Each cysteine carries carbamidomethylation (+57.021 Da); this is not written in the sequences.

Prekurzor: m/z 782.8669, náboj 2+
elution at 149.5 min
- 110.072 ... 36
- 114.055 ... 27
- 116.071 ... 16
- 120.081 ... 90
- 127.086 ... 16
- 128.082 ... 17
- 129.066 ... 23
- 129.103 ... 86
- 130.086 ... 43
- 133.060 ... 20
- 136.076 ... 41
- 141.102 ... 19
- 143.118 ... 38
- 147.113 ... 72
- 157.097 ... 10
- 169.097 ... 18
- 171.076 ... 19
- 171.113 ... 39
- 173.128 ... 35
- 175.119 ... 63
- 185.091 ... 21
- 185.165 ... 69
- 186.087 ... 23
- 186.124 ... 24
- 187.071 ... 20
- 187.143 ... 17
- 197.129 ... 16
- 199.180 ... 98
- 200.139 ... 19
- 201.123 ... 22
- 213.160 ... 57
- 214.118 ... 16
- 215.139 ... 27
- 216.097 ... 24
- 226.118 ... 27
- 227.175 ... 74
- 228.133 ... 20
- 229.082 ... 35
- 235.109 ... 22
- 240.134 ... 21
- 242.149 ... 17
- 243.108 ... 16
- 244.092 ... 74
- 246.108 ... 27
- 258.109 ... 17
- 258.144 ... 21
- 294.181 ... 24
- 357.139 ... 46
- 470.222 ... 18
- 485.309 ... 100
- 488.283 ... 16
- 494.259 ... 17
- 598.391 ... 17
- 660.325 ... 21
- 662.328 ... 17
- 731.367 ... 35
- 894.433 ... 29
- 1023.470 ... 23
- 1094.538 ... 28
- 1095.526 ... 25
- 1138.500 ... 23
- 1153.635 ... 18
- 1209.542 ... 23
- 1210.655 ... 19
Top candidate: IGGQADEYGADALER 99%
Mods: none
Formula: C65H101N19O26
Intensity explained: 18%
Backbone bonds with an ion: 9 of 14
Measured neutral mass: 1563.719 Da
Order taken from the database: I1-G2, G9-D11, A12-E14
Peak labels:
136.076  imm. Y
143.118  a2
171.113  b2
175.119  y1
200.139  a3
228.133  b3
488.283  y4
731.367  y7
894.433  y8
1023.470  y9
1138.500  y10
1209.542  y11

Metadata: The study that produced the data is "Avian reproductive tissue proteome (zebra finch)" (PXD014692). The sample was obtained from Taeniopygia guttata. Experimental condition: run type: fraction series; extract: RIPA buffer protein extract, SDS-PAGE in-gel tryptic digest. Protein digestion was performed with trypsin. Fragmentation by HCD; spectra measured on Q Exactive.